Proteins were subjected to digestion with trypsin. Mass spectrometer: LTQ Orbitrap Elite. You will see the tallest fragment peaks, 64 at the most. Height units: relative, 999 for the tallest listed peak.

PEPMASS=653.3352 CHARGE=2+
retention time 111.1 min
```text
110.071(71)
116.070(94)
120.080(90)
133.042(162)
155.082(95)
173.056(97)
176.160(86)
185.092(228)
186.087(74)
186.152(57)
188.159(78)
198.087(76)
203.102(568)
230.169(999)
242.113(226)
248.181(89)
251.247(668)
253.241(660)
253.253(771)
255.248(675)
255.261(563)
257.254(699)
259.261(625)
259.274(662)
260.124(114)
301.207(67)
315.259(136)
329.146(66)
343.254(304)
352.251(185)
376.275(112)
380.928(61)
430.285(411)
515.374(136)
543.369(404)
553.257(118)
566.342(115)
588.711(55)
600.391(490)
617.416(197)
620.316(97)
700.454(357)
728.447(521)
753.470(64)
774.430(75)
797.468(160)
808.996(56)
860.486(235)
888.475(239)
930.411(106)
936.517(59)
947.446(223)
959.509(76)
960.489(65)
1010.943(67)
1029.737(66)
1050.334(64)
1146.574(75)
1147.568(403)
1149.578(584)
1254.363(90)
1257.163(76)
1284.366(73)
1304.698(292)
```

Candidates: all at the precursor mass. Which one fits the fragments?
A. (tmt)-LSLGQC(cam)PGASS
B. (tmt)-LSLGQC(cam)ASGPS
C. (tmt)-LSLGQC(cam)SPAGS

B, which is (tmt)-LSLGQC(cam)ASGPS.

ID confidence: 99%
Identified fragments: 133.042: imm(C(cam)), 185.092: y2-H2O, 203.102: y2, 230.169: intact tag, 242.113: y3-H2O, 260.124: y3, 315.259: a1, 329.146: y4-H2O, 343.254: b1, 430.285: b2, 515.374: a3, 543.369: b3, 600.391: b4, 700.454: a5, 728.447: b5, 860.486: a6, 888.475: b6, 959.509: b7